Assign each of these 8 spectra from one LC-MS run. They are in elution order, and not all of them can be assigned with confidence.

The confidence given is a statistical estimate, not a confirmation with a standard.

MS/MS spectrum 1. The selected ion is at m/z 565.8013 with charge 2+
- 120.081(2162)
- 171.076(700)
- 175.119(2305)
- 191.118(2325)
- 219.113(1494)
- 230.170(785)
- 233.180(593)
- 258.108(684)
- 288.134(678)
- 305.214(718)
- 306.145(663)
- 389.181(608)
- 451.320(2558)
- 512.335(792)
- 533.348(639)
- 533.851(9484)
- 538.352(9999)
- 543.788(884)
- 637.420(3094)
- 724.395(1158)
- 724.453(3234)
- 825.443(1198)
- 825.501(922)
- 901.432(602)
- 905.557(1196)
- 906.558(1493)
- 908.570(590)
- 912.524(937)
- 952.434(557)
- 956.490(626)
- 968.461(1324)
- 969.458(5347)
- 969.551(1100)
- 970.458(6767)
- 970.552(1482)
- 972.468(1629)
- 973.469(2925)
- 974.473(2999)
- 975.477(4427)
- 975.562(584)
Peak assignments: 175.119 -> y1 +R | 724.395 -> b4 | 825.443 -> b5 +T | 956.490 -> b6 +M | 120.081 -> immonium F | 305.214 -> cleaved tag
Candidates, best first: {"(tmtpro)-GFTNTMR": 0.40, "something unlisted": 0.60}

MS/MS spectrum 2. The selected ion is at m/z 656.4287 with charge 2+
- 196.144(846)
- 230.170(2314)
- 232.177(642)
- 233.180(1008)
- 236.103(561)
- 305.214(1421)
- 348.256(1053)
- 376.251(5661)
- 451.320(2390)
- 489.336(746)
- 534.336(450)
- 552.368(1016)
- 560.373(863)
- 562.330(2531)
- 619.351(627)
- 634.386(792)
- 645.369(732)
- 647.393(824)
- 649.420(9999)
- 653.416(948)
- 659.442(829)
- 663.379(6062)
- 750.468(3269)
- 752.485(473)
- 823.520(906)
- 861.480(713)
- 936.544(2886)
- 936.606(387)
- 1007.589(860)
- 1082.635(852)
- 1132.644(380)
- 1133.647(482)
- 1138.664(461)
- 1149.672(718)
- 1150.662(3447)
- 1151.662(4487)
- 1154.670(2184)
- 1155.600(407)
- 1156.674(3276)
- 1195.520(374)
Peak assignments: 451.320 -> y1 +K(tmtpro) | 552.368 -> y2 +T | 653.416 -> y3 +T | 752.485 -> y4 +V | 823.520 -> y5 +A | 936.606 -> y6 +L | 376.251 -> b1 +(tmtpro)-A | 489.336 -> b2 +L | 560.373 -> b3 +A | 659.442 -> b4 +V | 348.256 -> a1 | 305.214 -> cleaved tag
Candidates, best first: {"(tmtpro)-ALAVTTK(tmtpro)": 0.99}

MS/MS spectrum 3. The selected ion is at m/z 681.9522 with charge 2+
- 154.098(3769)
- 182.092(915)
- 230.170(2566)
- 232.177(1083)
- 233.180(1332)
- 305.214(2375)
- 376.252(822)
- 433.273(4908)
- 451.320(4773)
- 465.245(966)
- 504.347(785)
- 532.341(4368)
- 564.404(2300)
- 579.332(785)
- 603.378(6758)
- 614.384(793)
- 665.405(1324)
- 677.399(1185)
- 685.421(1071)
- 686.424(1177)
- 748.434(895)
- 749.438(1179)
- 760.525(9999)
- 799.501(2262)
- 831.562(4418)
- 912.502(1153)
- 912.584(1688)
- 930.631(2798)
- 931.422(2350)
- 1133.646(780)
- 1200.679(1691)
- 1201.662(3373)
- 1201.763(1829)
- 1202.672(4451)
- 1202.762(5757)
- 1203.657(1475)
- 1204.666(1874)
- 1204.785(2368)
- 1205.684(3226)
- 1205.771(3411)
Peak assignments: 451.320 -> y1 +K(tmtpro) | 564.404 -> y2 +L | 760.525 -> y4 +PV | 831.562 -> y5 +A | 930.631 -> y6 +V | 433.273 -> b1 +(tmtpro)-Q | 532.341 -> b2 +V | 603.378 -> b3 +A | 799.501 -> b5 +PV | 912.584 -> b6 +L | 504.347 -> a2 | 305.214 -> cleaved tag
Candidates, best first: {"(tmtpro)-QVAPVLK(tmtpro)": 0.98}

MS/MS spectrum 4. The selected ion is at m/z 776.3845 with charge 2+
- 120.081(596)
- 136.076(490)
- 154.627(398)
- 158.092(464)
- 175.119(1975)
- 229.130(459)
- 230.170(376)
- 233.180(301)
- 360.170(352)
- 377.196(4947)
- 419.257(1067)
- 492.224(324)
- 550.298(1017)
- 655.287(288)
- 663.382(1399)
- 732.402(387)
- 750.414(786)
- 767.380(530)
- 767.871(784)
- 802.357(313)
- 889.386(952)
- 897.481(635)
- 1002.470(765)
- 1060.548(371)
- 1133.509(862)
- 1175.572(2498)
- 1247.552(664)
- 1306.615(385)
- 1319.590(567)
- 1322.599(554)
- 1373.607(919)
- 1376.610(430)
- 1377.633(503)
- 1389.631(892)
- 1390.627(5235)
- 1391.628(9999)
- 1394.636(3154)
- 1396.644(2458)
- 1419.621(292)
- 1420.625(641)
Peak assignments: 175.119 -> y1 +R | 377.196 -> y3 +MA | 492.224 -> y4 +D | 655.287 -> y5 +Y | 802.357 -> y6 +F | 889.386 -> y7 +S | 1002.470 -> y8 +I | 1133.509 -> y9 +M | 419.257 -> b1 +(tmtpro)-N | 550.298 -> b2 +M | 663.382 -> b3 +I | 750.414 -> b4 +S | 897.481 -> b5 +F | 1060.548 -> b6 +Y | 1175.572 -> b7 +D | 1306.615 -> b8 +M | 158.092 -> y1-17 | 229.130 -> y2-17 | 360.170 -> y3-17 | 732.402 -> b4-18 | 767.380 -> prec-18^2+ | 767.871 -> prec-17^2+ | 120.081 -> immonium F | 136.076 -> immonium Y
Candidates, best first: {"(tmtpro)-NMISFYDMAR": 0.99}

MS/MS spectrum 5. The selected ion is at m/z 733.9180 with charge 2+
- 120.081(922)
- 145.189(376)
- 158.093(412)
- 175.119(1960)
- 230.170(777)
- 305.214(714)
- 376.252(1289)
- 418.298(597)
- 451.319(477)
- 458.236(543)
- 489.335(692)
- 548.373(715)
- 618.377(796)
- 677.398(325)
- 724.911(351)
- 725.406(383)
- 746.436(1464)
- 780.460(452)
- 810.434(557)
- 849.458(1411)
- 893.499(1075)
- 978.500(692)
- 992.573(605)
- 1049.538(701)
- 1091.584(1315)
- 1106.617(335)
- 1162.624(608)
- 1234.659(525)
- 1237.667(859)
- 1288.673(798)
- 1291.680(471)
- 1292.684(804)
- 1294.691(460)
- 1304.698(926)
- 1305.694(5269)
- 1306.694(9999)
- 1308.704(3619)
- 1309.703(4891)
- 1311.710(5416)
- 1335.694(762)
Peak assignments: 175.119 -> y1 +R | 849.458 -> y7 | 978.500 -> y8 +E | 1091.584 -> y9 +L | 376.252 -> b1 +(tmtpro)-A | 489.335 -> b2 +L | 618.377 -> b3 +E | 746.436 -> b4 +Q | 893.499 -> b5 +F | 992.573 -> b6 +V | 1106.617 -> b7 +N | 158.093 -> y1-17 | 458.236 -> y4-17 | 724.911 -> prec-18^2+ | 725.406 -> prec-17^2+ | 120.081 -> immonium F | 305.214 -> cleaved tag
Candidates, best first: {"(tmtpro)-ALEQFVNSVR": 0.99}

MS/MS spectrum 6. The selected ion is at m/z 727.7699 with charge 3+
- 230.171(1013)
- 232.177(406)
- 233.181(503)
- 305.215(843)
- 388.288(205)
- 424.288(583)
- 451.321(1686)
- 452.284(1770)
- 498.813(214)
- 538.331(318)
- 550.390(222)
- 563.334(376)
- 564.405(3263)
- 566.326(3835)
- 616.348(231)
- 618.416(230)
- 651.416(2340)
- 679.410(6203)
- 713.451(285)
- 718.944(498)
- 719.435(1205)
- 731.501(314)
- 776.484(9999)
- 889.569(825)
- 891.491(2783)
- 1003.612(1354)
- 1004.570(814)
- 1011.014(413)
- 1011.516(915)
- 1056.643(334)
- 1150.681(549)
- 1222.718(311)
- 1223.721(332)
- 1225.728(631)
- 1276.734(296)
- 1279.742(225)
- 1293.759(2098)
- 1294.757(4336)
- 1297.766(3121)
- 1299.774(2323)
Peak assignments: 451.321 -> y1 +K(tmtpro) | 550.390 -> y2 +V | 713.451 -> y3 +Y | 1056.643 -> y6 +PFV | 618.416 -> b3 +(tmtpro)-IVT | 731.501 -> b4 +I | 498.813 -> b6^2+ +HQ | 563.334 -> b7^2+ +E | 1222.718 -> b8 +P | 305.215 -> cleaved tag | 1223.721 -> b8 M+1
Candidates, best first: {"(tmtpro)-IVTIHQEPFVYVK(tmtpro)": 0.90}

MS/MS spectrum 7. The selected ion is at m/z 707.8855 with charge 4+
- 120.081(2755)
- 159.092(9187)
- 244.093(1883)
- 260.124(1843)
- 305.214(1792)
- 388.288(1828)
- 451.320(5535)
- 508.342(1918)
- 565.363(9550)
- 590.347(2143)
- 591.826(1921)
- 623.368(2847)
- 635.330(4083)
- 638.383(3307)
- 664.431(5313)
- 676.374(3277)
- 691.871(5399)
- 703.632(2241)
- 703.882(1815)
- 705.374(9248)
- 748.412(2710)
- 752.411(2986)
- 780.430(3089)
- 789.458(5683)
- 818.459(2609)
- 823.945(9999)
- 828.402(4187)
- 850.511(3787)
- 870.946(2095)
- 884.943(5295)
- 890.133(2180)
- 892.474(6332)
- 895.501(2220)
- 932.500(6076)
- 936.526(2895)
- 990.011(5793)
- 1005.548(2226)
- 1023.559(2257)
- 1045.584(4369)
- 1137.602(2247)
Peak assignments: no assignments
Candidates, best first: unidentified

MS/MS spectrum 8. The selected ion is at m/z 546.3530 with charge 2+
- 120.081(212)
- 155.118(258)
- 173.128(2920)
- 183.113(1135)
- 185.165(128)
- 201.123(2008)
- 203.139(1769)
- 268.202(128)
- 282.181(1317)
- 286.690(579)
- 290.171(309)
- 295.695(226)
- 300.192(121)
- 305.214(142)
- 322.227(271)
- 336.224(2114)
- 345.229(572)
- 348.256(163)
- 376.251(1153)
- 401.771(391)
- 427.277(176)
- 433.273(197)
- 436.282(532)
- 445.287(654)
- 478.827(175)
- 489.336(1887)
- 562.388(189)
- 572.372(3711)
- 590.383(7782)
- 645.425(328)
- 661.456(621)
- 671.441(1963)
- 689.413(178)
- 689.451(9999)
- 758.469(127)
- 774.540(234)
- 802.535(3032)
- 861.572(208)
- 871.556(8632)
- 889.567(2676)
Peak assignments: 203.139 -> y2 +LA | 290.171 -> y3 +S | 376.251 -> b1 +(tmtpro)-A | 489.336 -> b2 +L | 590.383 -> b3 +T | 689.451 -> b4 +V | 802.535 -> b5 +L | 889.567 -> b6 +S | 572.372 -> b3-18 | 671.441 -> b4-18 | 871.556 -> b6-18 | 348.256 -> a1 | 562.388 -> a3 | 661.456 -> a4 | 774.540 -> a5 | 861.572 -> a6 | 173.128 -> internal-TV-28 | 183.113 -> internal-TV-18 | 201.123 -> internal-TV | 282.181 -> internal-VLS-18 | 300.192 -> internal-VLS | 305.214 -> cleaved tag
Candidates, best first: {"(tmtpro)-ALTVLSLA": 0.99}

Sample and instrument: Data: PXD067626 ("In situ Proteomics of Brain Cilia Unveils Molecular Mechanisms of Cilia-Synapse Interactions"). The origin of the sample is Mus musculus. Sample conditions: extract: streptavidin-enriched biotinylated proteins; fraction: fraction 9. Proteins were cut into peptides with trypsin. Peptide fragmentation: HCD.